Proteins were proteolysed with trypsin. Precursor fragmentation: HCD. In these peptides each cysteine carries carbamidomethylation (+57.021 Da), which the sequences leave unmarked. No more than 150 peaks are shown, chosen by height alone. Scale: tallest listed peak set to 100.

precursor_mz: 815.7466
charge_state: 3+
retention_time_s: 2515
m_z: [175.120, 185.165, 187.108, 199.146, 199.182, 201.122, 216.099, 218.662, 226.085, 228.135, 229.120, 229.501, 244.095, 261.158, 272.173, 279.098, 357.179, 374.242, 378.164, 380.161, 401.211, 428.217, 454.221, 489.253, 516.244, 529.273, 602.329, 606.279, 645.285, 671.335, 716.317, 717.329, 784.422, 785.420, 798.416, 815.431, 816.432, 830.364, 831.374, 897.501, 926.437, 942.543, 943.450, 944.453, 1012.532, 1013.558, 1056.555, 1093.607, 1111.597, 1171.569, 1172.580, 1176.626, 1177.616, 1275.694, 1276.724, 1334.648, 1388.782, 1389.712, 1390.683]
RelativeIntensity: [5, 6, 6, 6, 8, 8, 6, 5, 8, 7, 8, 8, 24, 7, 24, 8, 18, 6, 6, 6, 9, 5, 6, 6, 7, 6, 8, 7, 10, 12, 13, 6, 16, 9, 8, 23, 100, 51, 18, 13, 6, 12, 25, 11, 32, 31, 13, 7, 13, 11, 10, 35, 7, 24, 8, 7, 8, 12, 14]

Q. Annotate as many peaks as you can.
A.
* 830.36 = y7
* 1012.53 = b9
* 943.45 = y8
* 272.17 = y2
* 831.37 = y7 isotope
* 784.42 = b7
* 897.50 = b8
* 716.32 = y6
* 1111.60 = b10
* 671.34 = b6
* 1389.71 = b12
* 944.45 = y8 isotope
* 1171.57 = y10
* 645.29 = y5
* 1172.58 = y10 isotope
* 785.42 = b7 isotope
* 401.21 = y3
* 279.10 = int(YD)
* 229.12 = int(DL)
* 201.12 = int(DL-CO)
* 228.14 = int(IN)
* 516.24 = y4
* 1093.61 = b10-H2O
* 1334.65 = y11
* 926.44 = y8-NH3
* 378.16 = int(DVY)
* 428.22 = int(INAE)
* 175.12 = y1

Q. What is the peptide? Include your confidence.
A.
1. KANDLEILDVYDLINAEDEPR, 0.99

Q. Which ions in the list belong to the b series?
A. b6, b7, b8, b9, b10 and b12.

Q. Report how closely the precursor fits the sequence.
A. Calc. m/z 815.7430, error +4.4 ppm.